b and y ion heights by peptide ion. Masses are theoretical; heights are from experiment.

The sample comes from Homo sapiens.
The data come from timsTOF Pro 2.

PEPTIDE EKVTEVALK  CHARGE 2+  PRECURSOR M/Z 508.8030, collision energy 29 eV
759.461|100 y(7)
559.345|91 y(5)
660.393|67 y(6)
587.304|46 b(5)
430.302|41 y(4)
757.409|39 b(7)
260.197|33 y(2)
357.213|28 b(3)
686.372|26 b(6)
458.261|25 b(4)
258.145|22 b(2)
870.493|20 b(8)
331.234|12 y(3)

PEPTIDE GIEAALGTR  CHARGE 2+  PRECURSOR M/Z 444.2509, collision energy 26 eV
517.309|100 y(5)
446.272|99 y(4)
276.167|88 y(2)
371.193|69 b(4)
333.188|61 y(3)
612.335|34 b(7)
555.314|27 b(6)
713.383|26 b(8)

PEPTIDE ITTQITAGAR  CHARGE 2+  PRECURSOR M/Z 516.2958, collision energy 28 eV
475.262|100 y(5)
588.346|95 y(6)
817.453|73 y(8)
716.405|42 y(7)
918.500|41 y(9)
215.139|36 b(2)
374.215|21 y(4)
303.178|18 y(3)
658.377|17 b(6)
444.245|14 b(4)
857.473|12 b(9)
557.329|4 b(5)

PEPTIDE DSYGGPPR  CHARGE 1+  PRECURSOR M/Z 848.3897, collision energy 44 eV
733.363|100 y(7)
646.331|46 y(6)
369.224|35 y(3)
577.225|16 b(6)
674.278|16 b(7)

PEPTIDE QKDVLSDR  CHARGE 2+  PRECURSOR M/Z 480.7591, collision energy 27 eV
704.357|100 y(6)
490.262|63 y(4)
471.256|27 b(4)
589.330|26 y(5)
832.452|22 y(7)
377.178|21 y(3)

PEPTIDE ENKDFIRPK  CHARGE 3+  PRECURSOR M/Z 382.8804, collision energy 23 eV
513.351|100 y(4)
500.764|99 b(8)(2+)
244.166|89 y(2)
400.267|88 y(3)
388.227|74 y(6)(2+)
452.274|74 y(7)(2+)
775.446|59 y(6)
330.713|47 y(5)(2+)
509.296|47 y(8)(2+)
660.419|45 y(5)
487.215|38 b(4)
634.283|33 b(5)

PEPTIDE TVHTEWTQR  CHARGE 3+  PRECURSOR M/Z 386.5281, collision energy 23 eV
303.178|100 y(2)
404.225|85 y(3)
590.305|73 y(4)
479.230|38 y(7)(2+)
528.765|37 y(8)(2+)
568.273|36 b(5)
719.347|33 y(5)
284.640|31 b(5)(2+)
439.230|30 b(4)
338.182|21 b(3)
820.395|20 y(6)
957.454|18 y(7)
754.352|18 b(6)

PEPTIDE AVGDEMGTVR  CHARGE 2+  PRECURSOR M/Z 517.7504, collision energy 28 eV
864.388|100 y(8)
432.257|45 y(4)
563.297|34 y(5)
375.235|32 y(3)
472.204|25 b(5)
343.161|19 b(4)
692.340|17 y(6)
603.244|11 b(6)
963.456|10 y(9)
807.367|4 y(7)

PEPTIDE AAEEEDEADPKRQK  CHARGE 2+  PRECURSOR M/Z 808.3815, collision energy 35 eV
656.420|100 y(5)
431.272|68 y(3)
960.343|68 b(9)
645.236|61 b(6)
774.279|58 b(7)
842.484|43 y(7)
1086.554|14 y(9)

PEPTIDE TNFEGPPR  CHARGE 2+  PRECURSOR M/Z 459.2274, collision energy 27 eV
702.357|100 y(6)
426.246|69 y(4)
555.289|39 y(5)
646.283|9 b(6)
216.098|9 b(2)
369.224|7 y(3)
816.400|7 y(7)
363.166|6 b(3)
549.230|5 b(5)
272.172|5 y(2)
492.209|2 b(4)

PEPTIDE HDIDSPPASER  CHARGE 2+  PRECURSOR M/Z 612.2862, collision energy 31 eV
971.479|100 y(9)
743.368|91 y(7)
253.093|88 b(2)
858.395|88 y(8)
1086.506|88 y(10)
656.336|75 y(6)
762.342|71 b(7)
568.236|70 b(5)
481.204|65 b(4)
366.177|58 b(3)
559.283|49 y(5)
1049.453|30 b(10)

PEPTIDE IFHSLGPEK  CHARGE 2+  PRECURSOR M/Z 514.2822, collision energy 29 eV
767.405|100 y(7)
630.346|50 y(6)
598.335|35 b(5)
543.314|34 y(5)
261.160|29 b(2)
881.452|28 b(8)
398.219|28 b(3)
373.208|27 y(3)
914.473|23 y(8)
485.251|21 b(4)
655.356|19 b(6)
430.230|19 y(4)
276.155|4 y(2)

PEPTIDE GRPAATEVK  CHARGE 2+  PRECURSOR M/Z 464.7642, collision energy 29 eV
683.347|100 b(7)
782.416|24 b(8)
554.305|24 b(6)
715.398|15 y(7)
453.257|9 b(5)
246.181|5 y(2)
382.220|4 b(4)
476.271|4 y(4)
547.309|3 y(5)
214.130|2 b(2)
375.224|2 y(3)
311.183|1 b(3)
871.500|1 y(8)
618.346|1 y(6)